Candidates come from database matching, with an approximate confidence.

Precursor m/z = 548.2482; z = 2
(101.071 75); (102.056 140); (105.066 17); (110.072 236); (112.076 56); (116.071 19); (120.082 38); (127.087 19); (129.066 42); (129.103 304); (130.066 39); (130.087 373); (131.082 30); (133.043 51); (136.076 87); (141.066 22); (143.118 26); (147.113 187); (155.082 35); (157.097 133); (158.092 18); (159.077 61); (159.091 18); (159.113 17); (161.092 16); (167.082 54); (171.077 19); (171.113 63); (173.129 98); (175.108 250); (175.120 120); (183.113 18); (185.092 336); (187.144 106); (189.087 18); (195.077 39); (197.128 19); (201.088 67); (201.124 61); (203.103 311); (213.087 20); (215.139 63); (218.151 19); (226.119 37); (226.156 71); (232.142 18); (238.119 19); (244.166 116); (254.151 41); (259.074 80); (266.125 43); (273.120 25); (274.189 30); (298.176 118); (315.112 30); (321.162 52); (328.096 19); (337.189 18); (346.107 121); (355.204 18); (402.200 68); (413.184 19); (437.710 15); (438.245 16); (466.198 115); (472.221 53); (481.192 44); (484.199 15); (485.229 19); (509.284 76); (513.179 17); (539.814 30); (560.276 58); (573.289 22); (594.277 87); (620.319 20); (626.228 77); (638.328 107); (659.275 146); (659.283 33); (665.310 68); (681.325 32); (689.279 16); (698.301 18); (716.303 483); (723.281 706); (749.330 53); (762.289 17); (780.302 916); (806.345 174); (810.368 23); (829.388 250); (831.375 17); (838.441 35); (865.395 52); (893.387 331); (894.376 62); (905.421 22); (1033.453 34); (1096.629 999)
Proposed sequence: TTLGPC(cam)GM(ox)DK
Estimated confidence: 90%
Modified residues: carbamidomethylation on C6 and oxidation on M8; Error: +7.5 ppm; Share of listed intensity explained: 50%; Bonds covered: 6 of 9; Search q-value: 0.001; Protein: T-complex protein 1 subunit eta (Tb09.211.2570, Q38DP9); Protein positions: 38-47; Organism: Trypanosoma brucei; Order not shown by the fragments: G7-D9
Peak labels: 147.113 (y1); 466.198 (y4); 626.228 (y5); 723.281 (y6); 780.302 (y7); 893.387 (y8); 203.103 (b2); 129.103 (y1-H2O); 130.087 (y1-NH3); 402.200 (y4-CH4SO); 659.283 (y6-CH4SO); 716.303 (y7-CH4SO); 762.289 (y7-H2O); 829.388 (y8-CH4SO); 185.092 (b2-H2O); 298.176 (b3-H2O); 175.108 (a2); 315.112 (internal-GPC(cam)); 133.043 (Imm-C(cam))

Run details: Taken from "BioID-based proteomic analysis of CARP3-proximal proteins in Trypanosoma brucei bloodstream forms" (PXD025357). Sampled organism(s): Trypanosoma brucei. Recorded for this sample: material: cells; time: bloodstream form. Proteins were proteolysed with trypsin. Instrument of acquisition: Q Exactive. Peaks come from MaxQuant's processed lists, in which most multiply charged fragments are given as 1+.